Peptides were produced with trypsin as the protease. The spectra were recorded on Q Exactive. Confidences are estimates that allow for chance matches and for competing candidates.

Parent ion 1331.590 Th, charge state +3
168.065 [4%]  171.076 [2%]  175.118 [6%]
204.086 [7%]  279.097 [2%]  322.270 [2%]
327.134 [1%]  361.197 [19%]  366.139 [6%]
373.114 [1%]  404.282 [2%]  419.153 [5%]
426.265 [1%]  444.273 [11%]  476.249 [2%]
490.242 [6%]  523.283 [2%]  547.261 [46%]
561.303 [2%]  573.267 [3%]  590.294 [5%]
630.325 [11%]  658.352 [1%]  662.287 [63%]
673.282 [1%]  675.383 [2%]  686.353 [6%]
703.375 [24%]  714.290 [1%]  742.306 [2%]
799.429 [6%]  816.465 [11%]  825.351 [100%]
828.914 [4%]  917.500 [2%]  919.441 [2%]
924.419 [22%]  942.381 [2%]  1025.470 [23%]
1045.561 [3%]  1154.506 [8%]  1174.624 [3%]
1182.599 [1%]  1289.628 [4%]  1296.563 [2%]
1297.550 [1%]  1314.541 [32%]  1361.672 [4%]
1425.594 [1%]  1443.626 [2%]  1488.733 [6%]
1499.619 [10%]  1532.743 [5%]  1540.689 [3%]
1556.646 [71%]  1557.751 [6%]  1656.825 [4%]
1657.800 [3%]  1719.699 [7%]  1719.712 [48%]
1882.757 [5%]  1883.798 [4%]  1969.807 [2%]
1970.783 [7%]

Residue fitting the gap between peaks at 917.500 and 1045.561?
Measured gap 128.061 versus residue mass 128.059: a match to glutamine (Q).

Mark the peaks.
y(1) = 175.118; int. YD = 279.097; int. YY = 327.134; y(2) = 361.197; b(5) = 476.249; y(3) = 490.242; y(4) = 547.261; b(6)-NH3 = 573.267; b(6) = 590.294; y(5) = 662.287; a(7) = 675.383; b(7)-NH3 = 686.353; b(7) = 703.375; b(8)-NH3 = 799.429; b(8) = 816.465; y(6) = 825.351; b(9) = 917.500; y(7) = 924.419; y(8) = 1025.470; b(10) = 1045.561; y(9) = 1154.506; b(11) = 1174.624; b(12) = 1289.628; y(10) = 1314.541; b(14) = 1488.733; y(12) = 1499.619; y(13) = 1556.646; b(15)-H2O = 1557.751; b(16)-H2O = 1656.825; b(16)-NH3 = 1657.800; y(14) = 1719.712; y(15) = 1882.757; y(16) = 1969.807

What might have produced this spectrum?
AALGYNILTQEDAQSVYDASYYGGQC[Carbamidomethyl]ETVYN[Deamidated]GEWR, probability 99%

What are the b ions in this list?
b5, b6, b7, b8, b9, b10, b11, b12 and b14.

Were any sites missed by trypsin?
Missed cleavages: none.